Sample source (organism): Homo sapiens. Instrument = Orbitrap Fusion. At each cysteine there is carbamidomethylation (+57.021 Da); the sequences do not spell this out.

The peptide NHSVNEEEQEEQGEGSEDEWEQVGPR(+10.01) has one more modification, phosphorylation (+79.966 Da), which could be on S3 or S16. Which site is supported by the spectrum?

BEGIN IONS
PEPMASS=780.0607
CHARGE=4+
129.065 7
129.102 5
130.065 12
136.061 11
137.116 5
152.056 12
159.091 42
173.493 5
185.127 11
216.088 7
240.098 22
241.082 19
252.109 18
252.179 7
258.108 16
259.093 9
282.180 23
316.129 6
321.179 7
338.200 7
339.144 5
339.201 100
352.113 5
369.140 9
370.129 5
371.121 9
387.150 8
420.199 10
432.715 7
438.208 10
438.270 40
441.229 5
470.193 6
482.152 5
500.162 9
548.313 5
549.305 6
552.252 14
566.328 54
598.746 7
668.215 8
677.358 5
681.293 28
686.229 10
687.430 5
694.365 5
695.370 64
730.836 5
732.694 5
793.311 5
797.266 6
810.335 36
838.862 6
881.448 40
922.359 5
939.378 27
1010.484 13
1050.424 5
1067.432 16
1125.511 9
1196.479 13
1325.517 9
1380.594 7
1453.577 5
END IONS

NHSVNEEEQEEQGEGS(+79.97)EDEWEQVGPR(+10.01), with S16 as the site. Take b6 at 681.293, b7 at 810.335 and b8 at 939.378: this evidence fits S16 and not S3.

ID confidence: 0.99
Assigned peaks:
  159.091 W immonium
  185.127 y1
  240.098 EQ-H2O internal
  241.082 EE-H2O internal
  252.109 b2
  258.108 EQ internal
  259.093 EE internal
  282.180 y2
  316.129 EW internal
  339.144 b3
  339.201 y3
  369.140 EEQ-H2O internal
  387.150 EEQ internal
  420.199 b4-H2O
  432.715 y7-NH3++
  438.208 b4
  438.270 y4
  441.229 y7++
  470.193 b8++
  549.305 y5-NH3
  552.252 b5
  566.328 y5
  598.746 b10++
  677.358 y6-H2O
  681.293 b6
  695.370 y6
  793.311 b7-NH3
  810.335 b7
  881.448 y7
  922.359 b8-NH3
  939.378 b8
  1010.484 y8
  1067.432 b9
  1125.511 y9
  1196.479 b10
  1325.517 b11
  1380.594 y12-H3PO4
  1453.577 b12